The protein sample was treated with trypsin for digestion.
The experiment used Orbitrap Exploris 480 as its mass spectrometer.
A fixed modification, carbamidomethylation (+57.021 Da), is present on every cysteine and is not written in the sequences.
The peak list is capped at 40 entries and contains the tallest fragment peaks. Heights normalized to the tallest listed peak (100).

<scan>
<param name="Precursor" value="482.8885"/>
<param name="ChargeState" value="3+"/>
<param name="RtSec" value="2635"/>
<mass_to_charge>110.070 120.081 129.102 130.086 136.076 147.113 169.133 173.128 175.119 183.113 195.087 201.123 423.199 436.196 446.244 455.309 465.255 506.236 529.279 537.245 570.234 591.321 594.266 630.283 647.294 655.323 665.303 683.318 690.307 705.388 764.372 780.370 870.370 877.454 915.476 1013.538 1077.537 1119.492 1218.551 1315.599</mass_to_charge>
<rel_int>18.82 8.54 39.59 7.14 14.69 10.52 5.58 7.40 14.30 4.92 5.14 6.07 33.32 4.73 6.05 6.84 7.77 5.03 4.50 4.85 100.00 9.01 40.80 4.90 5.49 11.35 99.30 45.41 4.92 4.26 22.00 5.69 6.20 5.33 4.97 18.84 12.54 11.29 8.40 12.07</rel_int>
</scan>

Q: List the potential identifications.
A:
- MPVSDHGNYPMAK | 99%

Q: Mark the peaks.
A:
- 110.070: imm. H
- 129.102: y1-H2O
- 130.086: y1-NH3
- 136.076: imm. Y
- 147.113: y1
- 201.123: y2-NH3
- 446.244: y4
- 780.370: y7
- 1119.492: y10
- 1218.551: y11
- 1315.599: y12
Likely interfering peptide: HADVM[Oxidation]IVAGTCTR, charge 3, m/z 482.90; its peaks: y1 175.119, b4 423.199, y3 436.196, y4 537.245, b5 570.234, y5 594.266, y6 665.303, b6 683.318, y7 764.372, y8 877.454